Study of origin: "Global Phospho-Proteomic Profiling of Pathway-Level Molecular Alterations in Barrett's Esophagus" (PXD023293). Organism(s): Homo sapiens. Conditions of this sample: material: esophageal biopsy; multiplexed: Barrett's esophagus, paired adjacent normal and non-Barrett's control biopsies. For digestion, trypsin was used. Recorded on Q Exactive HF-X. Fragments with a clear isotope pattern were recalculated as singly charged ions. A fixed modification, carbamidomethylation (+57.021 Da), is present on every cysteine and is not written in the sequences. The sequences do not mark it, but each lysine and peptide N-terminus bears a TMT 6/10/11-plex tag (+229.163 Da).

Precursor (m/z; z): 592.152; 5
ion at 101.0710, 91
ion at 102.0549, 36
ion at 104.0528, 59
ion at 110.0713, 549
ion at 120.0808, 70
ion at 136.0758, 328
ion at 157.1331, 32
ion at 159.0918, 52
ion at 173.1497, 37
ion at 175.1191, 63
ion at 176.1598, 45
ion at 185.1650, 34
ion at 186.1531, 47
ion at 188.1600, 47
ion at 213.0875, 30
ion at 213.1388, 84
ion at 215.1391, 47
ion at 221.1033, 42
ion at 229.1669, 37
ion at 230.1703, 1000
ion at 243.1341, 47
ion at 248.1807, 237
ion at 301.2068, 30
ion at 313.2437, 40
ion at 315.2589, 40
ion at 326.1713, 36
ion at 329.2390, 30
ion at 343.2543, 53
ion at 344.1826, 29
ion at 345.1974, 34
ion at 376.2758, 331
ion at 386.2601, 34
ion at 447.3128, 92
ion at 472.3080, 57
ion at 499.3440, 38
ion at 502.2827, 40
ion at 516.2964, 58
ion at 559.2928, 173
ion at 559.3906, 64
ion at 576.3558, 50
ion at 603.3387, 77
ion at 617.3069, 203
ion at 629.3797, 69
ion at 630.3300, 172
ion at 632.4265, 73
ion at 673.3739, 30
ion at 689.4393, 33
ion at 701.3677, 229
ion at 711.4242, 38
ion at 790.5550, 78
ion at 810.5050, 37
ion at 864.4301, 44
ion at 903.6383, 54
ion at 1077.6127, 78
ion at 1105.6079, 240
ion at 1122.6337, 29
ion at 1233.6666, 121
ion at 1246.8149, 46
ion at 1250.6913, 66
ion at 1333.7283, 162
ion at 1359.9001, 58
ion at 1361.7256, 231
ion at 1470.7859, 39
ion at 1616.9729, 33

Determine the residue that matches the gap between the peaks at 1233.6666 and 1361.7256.
Difference 128.0590, in line with glutamine (Q) (residue mass 128.0586).

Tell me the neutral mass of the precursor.
(m/z − 1.00728) × 5 = 2955.724 Da.

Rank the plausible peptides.
GTNDMKQQHVIETLIGKK (99%)

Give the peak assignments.
Imm-Q at 101.07 | Imm-E at 102.05 | Imm-M at 104.05 | Imm-H at 110.07 | whole tag at 230.17 | internal IET-H2O at 326.17 | internal IET at 344.18 | y1+ at 376.28 | b3+ at 502.28 | y6++ at 559.39 | b4+ at 617.31 | y3+ at 790.56 | y4+ at 903.64 | a6+ at 1077.61 | b6+ at 1105.61 | b7+ at 1233.67 | y7+ at 1246.81 | a8+ at 1333.73 | y8+ at 1359.90 | b8+ at 1361.73

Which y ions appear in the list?
y1, y3, y4, y6, y7 and y8.

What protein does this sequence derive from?
T-complex protein 1 subunit epsilon (CCT5, P48643), residues 497 to 514.

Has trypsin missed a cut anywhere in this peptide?
Cleavage was missed after K6 and K17, for a total of 2.

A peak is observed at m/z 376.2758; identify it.
The peak at m/z 376.2758 belongs to y1+, i.e. the last residue (K), charge 1+.